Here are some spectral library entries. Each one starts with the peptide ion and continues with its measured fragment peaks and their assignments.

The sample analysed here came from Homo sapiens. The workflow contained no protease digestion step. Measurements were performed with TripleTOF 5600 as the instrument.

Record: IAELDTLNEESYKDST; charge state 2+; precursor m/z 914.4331
<138.055, 45>
<157.134, 27> a2
<204.087, 62>
<217.093, 28>
<314.176, 49> b3
<385.261, 49>
<407.204, 26> int(YKD)
<423.197, 38>
<446.184, 31>
<450.233, 62> y4
<574.287, 29>
<576.187, 29>
<606.293, 100>
<613.294, 33> y5
<643.332, 34> b6
<661.237, 34>
<700.328, 23> y6
<752.339, 24>
<828.391, 24>
<883.300, 25>
<896.441, 37>
<950.511, 38>
<953.375, 38>
<958.383, 25> y8
<963.492, 25>
<1021.480, 26>
<1072.466, 53> y9
<1095.538, 40>
<1185.533, 41> y10
<1197.101, 27>
<1228.486, 23>
<1264.601, 24>
<1286.569, 48> y11
<1324.155, 25>
<1383.565, 29> y12-H2O
<1399.462, 26>
<1401.631, 59> y12
<1434.675, 26>
<1799.892, 33>
<1883.718, 33>
How sure: 0.99